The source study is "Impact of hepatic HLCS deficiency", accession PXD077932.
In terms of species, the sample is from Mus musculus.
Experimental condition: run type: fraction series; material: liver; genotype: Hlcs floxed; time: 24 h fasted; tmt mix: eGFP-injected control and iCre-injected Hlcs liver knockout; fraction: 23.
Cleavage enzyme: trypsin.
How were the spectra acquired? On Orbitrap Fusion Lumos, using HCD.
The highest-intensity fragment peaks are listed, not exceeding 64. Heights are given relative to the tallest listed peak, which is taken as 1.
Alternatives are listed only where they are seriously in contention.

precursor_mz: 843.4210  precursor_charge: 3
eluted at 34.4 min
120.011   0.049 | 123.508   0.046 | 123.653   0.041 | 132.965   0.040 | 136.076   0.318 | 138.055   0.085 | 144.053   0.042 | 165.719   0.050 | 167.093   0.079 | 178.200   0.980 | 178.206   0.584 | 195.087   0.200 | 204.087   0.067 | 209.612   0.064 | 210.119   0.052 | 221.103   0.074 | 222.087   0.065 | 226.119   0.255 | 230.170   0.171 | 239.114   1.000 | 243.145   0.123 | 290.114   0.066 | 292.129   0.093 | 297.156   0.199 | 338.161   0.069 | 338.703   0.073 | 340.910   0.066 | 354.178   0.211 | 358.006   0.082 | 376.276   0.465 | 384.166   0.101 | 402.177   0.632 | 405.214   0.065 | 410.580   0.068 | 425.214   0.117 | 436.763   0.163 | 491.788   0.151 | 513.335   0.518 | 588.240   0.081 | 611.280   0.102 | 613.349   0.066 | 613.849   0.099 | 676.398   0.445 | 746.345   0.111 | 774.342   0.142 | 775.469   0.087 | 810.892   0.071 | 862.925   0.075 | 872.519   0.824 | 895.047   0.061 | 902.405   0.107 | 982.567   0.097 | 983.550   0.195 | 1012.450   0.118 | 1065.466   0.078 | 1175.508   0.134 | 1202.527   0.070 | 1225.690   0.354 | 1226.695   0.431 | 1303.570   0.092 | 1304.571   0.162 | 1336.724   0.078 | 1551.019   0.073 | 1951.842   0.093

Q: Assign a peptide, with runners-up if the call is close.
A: {"THYPAQQGEYQPQQPVYHK[TMT6plex]": 0.99}

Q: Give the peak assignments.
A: 376.28 (y1 +K[TMT6plex]), 513.34 (y2 +H), 676.40 (y3 +Y), 338.70 (y3++), 775.47 (y4 +V), 872.52 (y5 +P), 436.76 (y5++), 1225.69 (y8 +PQQ), 613.35 (y8++), 239.11 (b2 +TH), 402.18 (b3 +Y), 1012.45 (b9), 1175.51 (b10 +Y), 1303.57 (b11 +Q), 983.55 (y6-NH3), 1336.72 (y9-NH3), 221.10 (b2-H2O), 384.17 (b3-H2O), 226.12 (internal-QP), 292.13 (internal-YQ), 297.16 (internal-PAQ), 354.18 (internal-QPQ), 425.21 (internal-PAQQ), 611.28 (internal-PAQQGE), 136.08 (imm Y), 230.17 (cleaved tag), 613.85 (y8++ M+1), 1226.70 (y8 M+1)

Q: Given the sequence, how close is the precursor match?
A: The calculated value is m/z 843.4222, and the resulting error is -1.4 ppm.